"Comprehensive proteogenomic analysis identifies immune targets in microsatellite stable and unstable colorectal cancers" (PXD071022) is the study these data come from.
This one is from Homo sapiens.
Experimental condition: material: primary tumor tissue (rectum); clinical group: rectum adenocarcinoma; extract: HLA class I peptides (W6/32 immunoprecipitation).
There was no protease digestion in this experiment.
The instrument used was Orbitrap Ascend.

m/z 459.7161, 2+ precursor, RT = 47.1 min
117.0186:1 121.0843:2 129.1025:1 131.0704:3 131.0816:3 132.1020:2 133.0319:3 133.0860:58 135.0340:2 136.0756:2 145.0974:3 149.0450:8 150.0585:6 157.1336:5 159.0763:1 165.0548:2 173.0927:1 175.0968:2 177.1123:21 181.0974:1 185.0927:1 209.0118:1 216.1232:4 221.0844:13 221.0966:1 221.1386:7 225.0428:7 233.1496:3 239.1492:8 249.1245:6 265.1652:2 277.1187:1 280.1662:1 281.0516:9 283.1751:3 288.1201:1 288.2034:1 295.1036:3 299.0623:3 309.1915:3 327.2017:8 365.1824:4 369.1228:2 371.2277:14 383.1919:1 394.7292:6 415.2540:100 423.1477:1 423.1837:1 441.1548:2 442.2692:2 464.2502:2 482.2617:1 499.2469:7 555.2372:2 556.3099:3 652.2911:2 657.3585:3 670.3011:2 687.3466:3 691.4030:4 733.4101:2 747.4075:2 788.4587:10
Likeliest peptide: SAEPSPTVM
Estimated confidence: 0.90
Mods: none | Formula: C38H63N9O15S | Monoisotopic mass: 917.4164 Da | Share of listed intensity explained: 5% | Cleavages seen: 4 of 8 | Protein's organism: Homo sapiens | Neutral mass: 917.418 Da | Residues the ladder does not order: S1-A2, P4-T7
Annotation:
117.0186 1 ?
121.0843 2 ?
129.1025 1 ?
131.0704 3 ?
131.0816 3 a(2)
132.1020 2 ?
133.0319 3 ?
133.0860 58 ?
135.0340 2 ?
136.0756 2 ?
145.0974 3 ?
149.0450 8 ?
150.0585 6 y(1)
157.1336 5 ?
159.0763 1 b(2)
165.0548 2 ?
173.0927 1 ?
175.0968 2 ?
177.1123 21 ?
181.0974 1 ?
185.0927 1 ?
209.0118 1 ?
216.1232 4 ?
221.0844 13 ?
221.0966 1 ?
221.1386 7 ?
225.0428 7 ?
233.1496 3 ?
239.1492 8 ?
249.1245 6 y(2)
265.1652 2 ?
277.1187 1 ?
280.1662 1 ?
281.0516 9 ?
283.1751 3 ?
288.1201 1 b(3)
288.2034 1 ?
295.1036 3 ?
299.0623 3 ?
309.1915 3 ?
327.2017 8 ?
365.1824 4 ?
369.1228 2 ?
371.2277 14 ?
383.1919 1 ?
394.7292 6 ?
415.2540 100 ?
423.1477 1 ?
423.1837 1 ?
441.1548 2 ?
442.2692 2 ?
464.2502 2 ?
482.2617 1 ?
499.2469 7 ?
555.2372 2 ?
556.3099 3 ?
652.2911 2 b(7)-H2O
657.3585 3 ?
670.3011 2 b(7)
687.3466 3 ?
691.4030 4 ?
733.4101 2 ?
747.4075 2 ?
788.4587 10 ?